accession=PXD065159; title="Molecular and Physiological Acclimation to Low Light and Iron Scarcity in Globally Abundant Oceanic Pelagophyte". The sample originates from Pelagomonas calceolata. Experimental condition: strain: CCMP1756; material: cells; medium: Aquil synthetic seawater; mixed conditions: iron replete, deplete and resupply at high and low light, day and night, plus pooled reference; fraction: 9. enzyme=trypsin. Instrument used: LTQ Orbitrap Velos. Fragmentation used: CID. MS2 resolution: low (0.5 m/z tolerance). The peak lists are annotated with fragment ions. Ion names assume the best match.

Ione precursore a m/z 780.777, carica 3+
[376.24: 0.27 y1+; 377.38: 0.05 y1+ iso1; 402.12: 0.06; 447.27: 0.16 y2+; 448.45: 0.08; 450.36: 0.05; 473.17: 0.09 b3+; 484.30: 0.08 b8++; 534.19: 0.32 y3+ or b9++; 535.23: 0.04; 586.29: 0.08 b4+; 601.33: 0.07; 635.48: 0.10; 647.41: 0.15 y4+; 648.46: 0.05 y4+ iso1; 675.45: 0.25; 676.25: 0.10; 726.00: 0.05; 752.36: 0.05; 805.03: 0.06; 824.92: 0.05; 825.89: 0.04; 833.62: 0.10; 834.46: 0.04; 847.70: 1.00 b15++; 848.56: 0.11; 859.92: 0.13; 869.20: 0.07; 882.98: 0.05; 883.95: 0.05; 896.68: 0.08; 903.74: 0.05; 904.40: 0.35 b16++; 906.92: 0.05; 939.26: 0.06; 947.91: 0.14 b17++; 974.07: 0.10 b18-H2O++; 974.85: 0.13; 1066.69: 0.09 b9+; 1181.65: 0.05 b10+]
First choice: (tmt)-DAGLPNVAVDVGENLLSAK(tmt) [0.99]
PTMs: a TMT 6/10/11-plex tag on the N-terminus and a TMT 6/10/11-plex tag on K19 | Calculated mass: 2339.3102 Da | Matched intensity: 61% | Order not fixed by the main ion series: D1-G3, P5-A8, V11-L15